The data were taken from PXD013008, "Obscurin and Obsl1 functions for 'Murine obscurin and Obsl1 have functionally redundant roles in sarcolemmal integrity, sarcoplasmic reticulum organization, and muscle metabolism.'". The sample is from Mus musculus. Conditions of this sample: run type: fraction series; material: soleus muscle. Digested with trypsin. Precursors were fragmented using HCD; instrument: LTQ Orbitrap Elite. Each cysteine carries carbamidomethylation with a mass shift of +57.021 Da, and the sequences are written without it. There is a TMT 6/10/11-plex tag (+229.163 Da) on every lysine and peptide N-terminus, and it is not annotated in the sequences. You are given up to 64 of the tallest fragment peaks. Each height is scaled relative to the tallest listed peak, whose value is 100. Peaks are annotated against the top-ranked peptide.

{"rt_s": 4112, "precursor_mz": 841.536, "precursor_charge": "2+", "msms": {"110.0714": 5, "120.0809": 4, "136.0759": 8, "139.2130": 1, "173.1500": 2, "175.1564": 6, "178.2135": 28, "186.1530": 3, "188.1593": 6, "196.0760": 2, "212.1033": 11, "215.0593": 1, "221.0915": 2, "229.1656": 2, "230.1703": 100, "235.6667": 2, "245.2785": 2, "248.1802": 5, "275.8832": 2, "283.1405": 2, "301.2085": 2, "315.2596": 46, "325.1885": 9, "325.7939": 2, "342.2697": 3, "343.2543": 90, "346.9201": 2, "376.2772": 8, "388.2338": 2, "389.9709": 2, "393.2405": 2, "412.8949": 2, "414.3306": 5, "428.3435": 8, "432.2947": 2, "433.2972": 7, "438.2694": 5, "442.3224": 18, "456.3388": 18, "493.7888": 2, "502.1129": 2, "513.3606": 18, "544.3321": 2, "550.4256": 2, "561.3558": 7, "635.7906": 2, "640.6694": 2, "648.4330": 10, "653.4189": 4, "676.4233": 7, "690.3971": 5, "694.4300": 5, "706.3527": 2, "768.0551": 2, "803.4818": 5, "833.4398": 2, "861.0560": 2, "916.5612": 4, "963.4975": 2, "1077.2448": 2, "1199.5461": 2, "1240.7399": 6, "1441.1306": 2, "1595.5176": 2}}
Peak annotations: y1 (376.2772), y2 (433.2972), y3 (561.3558), y4 (690.3971), y5 (803.4818), y6 (916.5612), y9 (1240.7399), b1 (343.2543), b2 (442.3224), b4 (653.4189), y3-NH3 (544.3321), y5-H2O^2+ (393.2405), a1 (315.2596), a2 (414.3306), int. PNI (325.1885), int. PNIL (438.2694), whole tag (230.1703)
Sequence: IVPNILLEQGK
Confidence in the match: almost certain
Not ruled out: none
PTMs: only the fixed ones
Monoisotopic mass: 1681.0544 Da
Explained intensity: 61%
Bonds covered: 9 of 10
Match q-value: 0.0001
Protein: Citrate synthase, mitochondrial (Cs, Q9CZU6)
Position in protein: 383-393
Protein's organism: Mus musculus
Observed mass: 1681.057 Da
Residues whose order the peaks leave open: P3-N4